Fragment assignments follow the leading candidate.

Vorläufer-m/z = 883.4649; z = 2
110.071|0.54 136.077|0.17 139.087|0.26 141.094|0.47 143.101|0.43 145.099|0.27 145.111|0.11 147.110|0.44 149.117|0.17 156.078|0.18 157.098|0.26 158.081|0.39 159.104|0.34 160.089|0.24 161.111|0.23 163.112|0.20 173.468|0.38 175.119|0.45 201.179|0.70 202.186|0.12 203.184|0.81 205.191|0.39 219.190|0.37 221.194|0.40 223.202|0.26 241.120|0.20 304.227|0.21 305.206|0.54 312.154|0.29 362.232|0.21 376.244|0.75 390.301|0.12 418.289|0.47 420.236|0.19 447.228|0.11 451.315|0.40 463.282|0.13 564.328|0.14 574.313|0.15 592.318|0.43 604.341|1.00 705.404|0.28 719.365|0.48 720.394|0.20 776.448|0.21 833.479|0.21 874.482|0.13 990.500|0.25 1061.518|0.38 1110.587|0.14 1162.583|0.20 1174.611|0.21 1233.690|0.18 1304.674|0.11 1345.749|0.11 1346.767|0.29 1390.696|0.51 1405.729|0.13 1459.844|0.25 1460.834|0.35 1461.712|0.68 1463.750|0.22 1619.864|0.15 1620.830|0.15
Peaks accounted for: 604.341 (y6), 376.244 (b1), 1390.696 (y14), 719.365 (y7), 175.119 (y1), 592.318 (b3), 1061.518 (y11), 705.404 (b4), 990.500 (y10), 1174.611 (y12), 833.479 (b6), 776.448 (b5), 1162.583 (b9), 574.313 (b3-H2O), 564.328 (a3), 463.282 (b2)
Candidate peptides:
1. (+304.21)-ASEIAGVDDLGTTGR: 0.99
Mods: an iTRAQ 8-plex tag on the N-terminus; Monoisotopic mass: 1764.9161 Da; Intensity explained: 29%; Bond coverage: 9 of 14; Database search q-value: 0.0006; Neutral mass: 1764.915 Da; Stretches of unproven order: V7-D8, L10-G14

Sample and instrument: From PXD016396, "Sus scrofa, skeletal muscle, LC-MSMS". The sample material stems from Sus scrofa domesticus. Sample conditions: run type: fraction series; strain: Duroc x Landrace x Large White crossbred; material: longissimus dorsi skeletal muscle; multiplexed diets: control (1.31% lysine), lysine deficiency (0.83% lysine), lysine rescue, pooled reference; fraction: 8. Peptides were produced with trypsin as the protease. Spectra were acquired by HCD fragmentation; the instrument was Orbitrap Fusion.